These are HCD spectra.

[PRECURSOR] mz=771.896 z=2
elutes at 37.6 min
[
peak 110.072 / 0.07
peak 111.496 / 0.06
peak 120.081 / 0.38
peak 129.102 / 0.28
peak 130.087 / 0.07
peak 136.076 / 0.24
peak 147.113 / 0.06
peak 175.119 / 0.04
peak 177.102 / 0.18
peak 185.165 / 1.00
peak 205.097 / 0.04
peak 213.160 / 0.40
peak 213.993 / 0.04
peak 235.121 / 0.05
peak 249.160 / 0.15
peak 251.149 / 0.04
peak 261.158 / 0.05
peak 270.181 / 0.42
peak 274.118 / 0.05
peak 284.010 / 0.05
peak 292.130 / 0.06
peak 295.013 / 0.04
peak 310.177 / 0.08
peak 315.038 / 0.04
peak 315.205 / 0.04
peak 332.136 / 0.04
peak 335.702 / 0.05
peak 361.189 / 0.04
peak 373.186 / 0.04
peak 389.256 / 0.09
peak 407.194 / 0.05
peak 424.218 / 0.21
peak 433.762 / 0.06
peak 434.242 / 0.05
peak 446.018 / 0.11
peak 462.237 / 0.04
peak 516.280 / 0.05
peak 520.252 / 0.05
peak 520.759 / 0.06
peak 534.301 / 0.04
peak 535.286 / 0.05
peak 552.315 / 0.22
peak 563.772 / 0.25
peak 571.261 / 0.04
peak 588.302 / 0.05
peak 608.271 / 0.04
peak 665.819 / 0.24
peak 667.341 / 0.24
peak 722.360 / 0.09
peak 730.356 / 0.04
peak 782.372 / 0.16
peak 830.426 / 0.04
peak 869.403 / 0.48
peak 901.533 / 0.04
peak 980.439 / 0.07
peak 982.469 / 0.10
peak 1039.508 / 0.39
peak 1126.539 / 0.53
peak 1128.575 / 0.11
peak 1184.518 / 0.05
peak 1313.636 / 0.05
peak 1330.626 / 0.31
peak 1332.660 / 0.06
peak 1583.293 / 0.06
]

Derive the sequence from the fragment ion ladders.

The precursor at m/z 771.896, charge 2+, has a neutral mass of 1541.777 Da.

y series (read from the C-terminus; start 19.018, water plus a proton):
y1 147.113: +128.095 = K
y2 310.177: +163.064 = Y
y3 424.218: +114.041 = N
y4 552.315: +128.097 = K
y5 667.341: +115.026 = D
y6 782.372: +115.031 = D
y7 869.403: +87.031 = S
y9 1039.508: +170.105 = a gap that fits A + V, or G + L/I (order open)
y10 1126.539: +87.031 = S
y12 1330.626: +204.087 = a gap that fits F + G (order open)
Last y ion to whole peptide (MH+): 212.16 = a gap that fits L/I + V (order open)

The b series is read from the N-terminus and starts from a proton (1.007):
b2 213.160: +212.153 = a gap that fits L/I + V (order open)
b3 270.181: +57.021 = G

Between the cleavages of b 270.181 and y 1126.539, by the precursor mass: 147.07 = F

These singly charged ions give only part of the sequence: <gap 212.153>GFS<gap 170.105>SDDKNYK.

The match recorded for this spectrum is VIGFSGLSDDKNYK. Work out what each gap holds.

212.153 = VI (calculated 212.152)
170.105 = GL (calculated 170.106)
Its calculated mass is 1541.773 Da, and the precursor gives 1541.777.

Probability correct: 0.99
Ion assignments: a2 185.165; y10 1126.539; y7 869.403; b3 270.181; b2 213.160; y9 1039.508; imm. F 120.081; y12 1330.626; y1-H2O 129.102; y10++ 563.772; y5 667.341; y12++ 665.819; imm. Y 136.076; y4 552.315; y3 424.218; int GF-CO 177.102; y6 782.372; y13++ 722.360; y2 310.177; y1-NH3 130.087; y1 147.113; int GFS 292.130; y4-NH3 535.286; y3-NH3 407.194; int GFS-H2O 274.118; y9++ 520.252; int GF 205.097; y4-H2O 534.301